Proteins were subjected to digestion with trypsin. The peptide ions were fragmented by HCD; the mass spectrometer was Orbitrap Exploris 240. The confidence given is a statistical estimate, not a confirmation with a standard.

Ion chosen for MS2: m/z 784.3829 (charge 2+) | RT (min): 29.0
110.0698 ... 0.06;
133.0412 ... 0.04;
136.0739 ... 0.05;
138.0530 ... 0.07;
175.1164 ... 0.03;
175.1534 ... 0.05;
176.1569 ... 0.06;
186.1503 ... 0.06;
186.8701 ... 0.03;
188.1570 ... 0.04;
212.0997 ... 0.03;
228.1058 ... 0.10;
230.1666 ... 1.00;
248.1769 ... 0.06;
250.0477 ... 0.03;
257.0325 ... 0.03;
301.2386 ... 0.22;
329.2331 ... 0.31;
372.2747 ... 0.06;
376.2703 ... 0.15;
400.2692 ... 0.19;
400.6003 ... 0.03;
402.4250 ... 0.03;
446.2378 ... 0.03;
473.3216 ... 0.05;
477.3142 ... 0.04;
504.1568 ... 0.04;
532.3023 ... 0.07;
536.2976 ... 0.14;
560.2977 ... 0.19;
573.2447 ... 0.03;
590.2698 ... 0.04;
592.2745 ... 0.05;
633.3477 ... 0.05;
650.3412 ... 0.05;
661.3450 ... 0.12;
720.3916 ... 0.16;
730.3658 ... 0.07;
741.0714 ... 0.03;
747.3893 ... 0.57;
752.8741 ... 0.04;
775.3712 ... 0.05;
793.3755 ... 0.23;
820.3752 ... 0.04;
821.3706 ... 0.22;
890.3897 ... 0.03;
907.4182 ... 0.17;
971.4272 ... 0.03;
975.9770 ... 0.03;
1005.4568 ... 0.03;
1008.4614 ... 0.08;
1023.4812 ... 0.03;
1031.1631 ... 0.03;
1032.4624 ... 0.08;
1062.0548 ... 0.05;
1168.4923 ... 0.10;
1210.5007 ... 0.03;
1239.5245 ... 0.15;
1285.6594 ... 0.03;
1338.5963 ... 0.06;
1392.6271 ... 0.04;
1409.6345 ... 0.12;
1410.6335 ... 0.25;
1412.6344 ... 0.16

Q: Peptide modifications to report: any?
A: Reportable modification: yes; a TMT 6/10/11-plex tag on the N-terminus, carbamidomethylation on C3, carbamidomethylation on C5, carbamidomethylation on C8 and a TMT 6/10/11-plex tag on K9.

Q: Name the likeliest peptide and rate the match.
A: (+229.16)-VAC(+57.02)TC(+57.02)PNC(+57.02)K(+229.16)
Certainty: very strong

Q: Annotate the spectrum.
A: 133.0412 C(cam) immonium, 212.0997 internal PN, 230.1666 whole tag, 301.2386 a1, 329.2331 b1, 372.2747 a2, 376.2703 y1, 400.2692 b2, 532.3023 a3, 536.2976 y2, 560.2977 b3, 633.3477 a4, 650.3412 y3, 661.3450 b4, 730.3658 y4-NH3, 747.3893 y4, 775.3712 precursor-H2O++, 793.3755 a5, 821.3706 b5, 890.3897 y5-NH3, 907.4182 y5, 1008.4614 y6, 1032.4624 b7, 1168.4923 y7, 1239.5245 y8

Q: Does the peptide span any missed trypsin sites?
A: There are none.

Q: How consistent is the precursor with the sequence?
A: The deviation from the calculated m/z of 784.3934 is -13.4 ppm.

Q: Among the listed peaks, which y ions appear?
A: y1, y2, y3, y4, y5, y6, y7 and y8.